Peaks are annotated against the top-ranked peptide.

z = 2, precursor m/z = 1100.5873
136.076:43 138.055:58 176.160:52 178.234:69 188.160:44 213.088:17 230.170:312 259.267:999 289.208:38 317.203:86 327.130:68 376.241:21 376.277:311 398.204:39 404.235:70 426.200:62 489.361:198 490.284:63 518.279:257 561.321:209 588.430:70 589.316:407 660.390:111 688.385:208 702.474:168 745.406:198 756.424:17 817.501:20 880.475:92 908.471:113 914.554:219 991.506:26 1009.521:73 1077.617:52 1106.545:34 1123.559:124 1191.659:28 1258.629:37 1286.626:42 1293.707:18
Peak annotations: 376.277: y1; 489.361: y2; 588.430: y3; 702.474: y4; 817.501: y5; 914.554: y6; 1077.617: y7; 1191.659: y8; 317.203: b1; 404.235: b2; 518.279: b3; 589.316: b4; 688.385: b5; 745.406: b6; 908.471: b7; 1009.521: b8; 1123.559: b9; 1286.626: b10; 991.506: b8-H2O; 1106.545: b9-NH3; 289.208: a1; 376.241: a2; 490.284: a3; 561.321: a4; 660.390: a5; 880.475: a7; 1258.629: a10; 213.088: internal PD; 327.130: internal PDN; 426.200: internal PDNV; 136.076: imm. Y; 230.170: tag ion
Top candidate: (+229.16)-SSNAVGYTNYPDNVIK(+229.16)
Estimated confidence: near certain, 99%
Mods: a TMT 6/10/11-plex tag on the N-terminus and a TMT 6/10/11-plex tag on K16; Monoisotopic mass: 2199.1577 Da; Precursor mass error: +1.0 ppm; Intensity explained: 74%; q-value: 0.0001; Protein's organism: Bacillus subtilis; Residues whose order the peaks leave open: none

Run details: The sample was taken from Bacillus subtilis PY79. Conditions of this sample: strain: PY79; material: mature spores; extract: high pH reversed-phase peptide fraction; fraction: 3. Proteolysis: trypsin. The mass spectrometer used for acquisition was Orbitrap Fusion.